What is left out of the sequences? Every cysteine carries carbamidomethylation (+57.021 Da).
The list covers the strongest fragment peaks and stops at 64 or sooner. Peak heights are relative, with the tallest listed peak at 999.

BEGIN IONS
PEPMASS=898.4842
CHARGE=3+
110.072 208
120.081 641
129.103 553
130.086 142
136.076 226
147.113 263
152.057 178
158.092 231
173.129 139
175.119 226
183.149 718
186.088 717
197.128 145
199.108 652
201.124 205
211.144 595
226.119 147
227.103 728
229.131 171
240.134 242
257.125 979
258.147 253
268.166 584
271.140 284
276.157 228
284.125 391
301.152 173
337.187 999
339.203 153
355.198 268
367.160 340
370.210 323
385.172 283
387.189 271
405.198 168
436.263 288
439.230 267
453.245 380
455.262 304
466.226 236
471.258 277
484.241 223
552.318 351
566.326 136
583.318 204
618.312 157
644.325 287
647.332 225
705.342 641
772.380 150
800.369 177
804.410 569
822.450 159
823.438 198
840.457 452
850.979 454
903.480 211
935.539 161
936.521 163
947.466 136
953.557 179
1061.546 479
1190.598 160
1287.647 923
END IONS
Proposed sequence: NAALTVGNVLPLGSVPEGTVVSNVEEK (confidence 99%)
Modifications: none
Matched intensity: 71%
Organism: Neurospora crassa
Precursor neutral mass: 2692.431 Da
Peak identities: 147.113 = y1+, 276.157 = y2+, 405.198 = y3+, 618.312 = y5+, 705.342 = y6+, 804.410 = y7+, 903.480 = y8+, 1061.546 = y10+, 1190.598 = y11+, 1287.647 = y12+, 644.325 = y12++, 186.088 = b2+, 257.125 = b3+, 370.210 = b4+, 471.258 = b5+, 840.457 = b9+, 129.103 = y1-H2O+, 130.086 = y1-NH3+, 258.147 = y2-H2O+, 387.189 = y3-H2O+, 453.245 = b5-H2O+, 552.318 = b6-H2O+, 822.450 = b9-H2O+, 823.438 = b9-NH3+, 935.539 = b10-H2O+, 936.521 = b10-NH3+, 158.092 = a2+, 229.131 = a3+, 173.129 = TV-CO internal, 183.149 = LP-CO internal, 197.128 = VP internal, 199.108 = PE-CO internal, 201.124 = TV internal, 211.144 = LP internal, 227.103 = PE internal, 268.166 = PLG internal, 271.140 = VGN internal, 284.125 = PEG internal, 301.152 = VSN internal, 355.198 = PLGS internal, 385.172 = PEGT internal, 484.241 = PEGTV internal

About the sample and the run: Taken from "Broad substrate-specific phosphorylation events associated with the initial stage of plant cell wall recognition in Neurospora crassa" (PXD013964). Sample origin: Neurospora crassa. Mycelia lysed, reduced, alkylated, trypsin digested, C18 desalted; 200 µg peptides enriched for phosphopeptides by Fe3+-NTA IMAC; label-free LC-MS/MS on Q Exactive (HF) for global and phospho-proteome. Digestion enzyme: trypsin.